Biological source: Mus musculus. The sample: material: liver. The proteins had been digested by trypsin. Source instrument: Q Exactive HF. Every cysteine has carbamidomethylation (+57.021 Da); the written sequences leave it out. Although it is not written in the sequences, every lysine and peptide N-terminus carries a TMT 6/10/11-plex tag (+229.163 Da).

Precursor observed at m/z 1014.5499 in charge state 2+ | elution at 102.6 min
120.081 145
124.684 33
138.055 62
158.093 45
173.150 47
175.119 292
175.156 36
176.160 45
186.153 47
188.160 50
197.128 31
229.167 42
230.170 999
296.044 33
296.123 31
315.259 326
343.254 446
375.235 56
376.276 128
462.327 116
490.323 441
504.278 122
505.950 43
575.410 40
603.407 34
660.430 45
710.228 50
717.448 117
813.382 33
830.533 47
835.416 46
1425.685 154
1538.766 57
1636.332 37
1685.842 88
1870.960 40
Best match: LFIGGLSFETTEESLR
Chance of being right: 99%
Next best: n/a
Mods: only the fixed ones
Elemental formula: C89[13C]4H147N20[15N]O29
Calculated mass: 2027.0778 Da
Mass error: +3.7 ppm
Cleavages seen: 10 of 15
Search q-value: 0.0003
Protein: Heterogeneous nuclear ribonucleoproteins A2/B1 (Hnrnpa2b1, O88569)
Protein positions: 23-38
Precursor neutral mass: 2027.085 Da
Residues the ladder does not order: S7-E9, T10-E12, S14-L15
Assigned peaks:
  230.170 whole tag
  343.254 b1
  490.323 b2
  315.259 a1
  175.119 y1
  1425.685 y13
  120.081 immonium F
  504.278 y4
  717.448 b5
  462.327 a2
  1685.842 y15
  1538.766 y14
  375.235 y3
  830.533 b6
  835.416 y7
  660.430 b4
  158.093 y1-NH3
  575.410 a3
  603.407 b3